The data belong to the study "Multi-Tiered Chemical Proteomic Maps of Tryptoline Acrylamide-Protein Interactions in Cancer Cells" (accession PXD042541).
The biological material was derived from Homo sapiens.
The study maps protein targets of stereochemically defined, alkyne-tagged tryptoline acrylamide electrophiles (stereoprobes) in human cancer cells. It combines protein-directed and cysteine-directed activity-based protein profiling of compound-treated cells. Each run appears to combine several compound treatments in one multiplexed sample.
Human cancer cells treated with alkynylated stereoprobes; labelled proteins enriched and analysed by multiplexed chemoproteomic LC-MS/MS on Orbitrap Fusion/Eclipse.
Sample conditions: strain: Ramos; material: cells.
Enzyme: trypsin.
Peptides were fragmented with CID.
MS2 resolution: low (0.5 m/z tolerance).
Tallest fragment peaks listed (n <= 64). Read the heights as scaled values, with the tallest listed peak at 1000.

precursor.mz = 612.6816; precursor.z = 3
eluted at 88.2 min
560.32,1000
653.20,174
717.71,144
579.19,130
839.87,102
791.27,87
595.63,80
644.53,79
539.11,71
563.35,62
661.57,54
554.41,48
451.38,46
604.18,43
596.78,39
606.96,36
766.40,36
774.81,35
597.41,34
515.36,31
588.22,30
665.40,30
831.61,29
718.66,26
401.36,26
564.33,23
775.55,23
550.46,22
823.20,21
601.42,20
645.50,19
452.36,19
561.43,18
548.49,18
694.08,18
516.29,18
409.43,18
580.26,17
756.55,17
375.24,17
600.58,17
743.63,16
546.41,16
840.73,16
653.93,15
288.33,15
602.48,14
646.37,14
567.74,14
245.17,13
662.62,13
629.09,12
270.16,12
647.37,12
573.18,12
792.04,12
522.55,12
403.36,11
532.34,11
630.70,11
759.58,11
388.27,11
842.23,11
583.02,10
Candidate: TGPFEDLK(+304.21)ENLIR
Certainty: almost certain, 99%
Competing matches: none found
Mods: a TMTpro tag on K8 | Calculated mass: 1835.0114 Da | Observed mass: 1835.023 Da
Annotation: y3 = 401.36, y4 = 515.36, y6++ = 539.11, y11+++ = 560.32, y12+++ = 579.19, y7++ = 595.63, y8++ = 653.20, b9++ = 661.57, y9++ = 717.71, y10++ = 791.27, b12++ = 831.61, y11++ = 839.87